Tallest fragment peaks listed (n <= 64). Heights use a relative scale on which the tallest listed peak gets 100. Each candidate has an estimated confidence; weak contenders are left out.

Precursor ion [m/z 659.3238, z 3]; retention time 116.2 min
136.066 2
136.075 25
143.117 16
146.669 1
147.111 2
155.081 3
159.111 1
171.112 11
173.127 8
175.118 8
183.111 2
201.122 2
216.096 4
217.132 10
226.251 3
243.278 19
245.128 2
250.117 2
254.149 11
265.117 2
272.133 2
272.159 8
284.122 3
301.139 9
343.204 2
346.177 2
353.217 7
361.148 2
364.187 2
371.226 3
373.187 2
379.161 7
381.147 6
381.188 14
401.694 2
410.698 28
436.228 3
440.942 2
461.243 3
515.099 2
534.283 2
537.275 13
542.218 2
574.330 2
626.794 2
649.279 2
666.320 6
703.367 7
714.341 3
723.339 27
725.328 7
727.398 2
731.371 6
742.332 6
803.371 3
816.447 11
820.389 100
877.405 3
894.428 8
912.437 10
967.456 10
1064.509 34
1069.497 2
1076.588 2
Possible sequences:
* AVTVYTNYPFPGETFNR: 99%
Chemical formula: C92H130N22O27
Calculated monoisotopic mass: 1974.9476 Da
Matched intensity: 76%
Backbone bonds with an ion: 12 of 16
Protein: Glycogen debranching enzyme (AGL, P35573)
Protein positions: 43-59
Protein's organism: Homo sapiens
Order taken from the database: A1-V2, T6-Y8, F15-N16
Peak identities:
ion	m/z
y1	175.118
y3	436.228
y4	537.275
y5	666.320
y6	723.339
y7	820.389
y7(2+)	410.698
y8	967.456
y9	1064.509
y13(2+)	803.371
b2	171.112
b3	272.159
b4	371.226
b5	534.283
b8	912.437
y2-NH3	272.133
y7-H2O(2+)	401.694
b3-H2O	254.149
b4-H2O	353.217
b7-H2O	731.371
b8-H2O	894.428
a2	143.117
int(PG)	155.081
int(VT-CO)	173.127
int(VT-H2O)	183.111
int(VT)	201.122
int(TN)	216.096
int(PF-CO)	217.132
int(PF)	245.128
int(YT)	265.117
int(PGE)	284.122
int(TVY-H2O)	346.177
int(YTN-H2O)	361.148
int(TVY)	364.187
int(YTN)	379.161
int(YTNY)	542.218
immonium Y	136.075

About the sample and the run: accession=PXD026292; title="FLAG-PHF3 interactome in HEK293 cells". The sample originates from Homo sapiens. The sample: strain: HEK293T; material: cells (anti-FLAG immunoprecipitate); treatment: empty vector control; time: 48 h after transfection; extract: glycine eluate, trypsin digest. Proteins were subjected to digestion with trypsin. Measured on Q Exactive (HCD).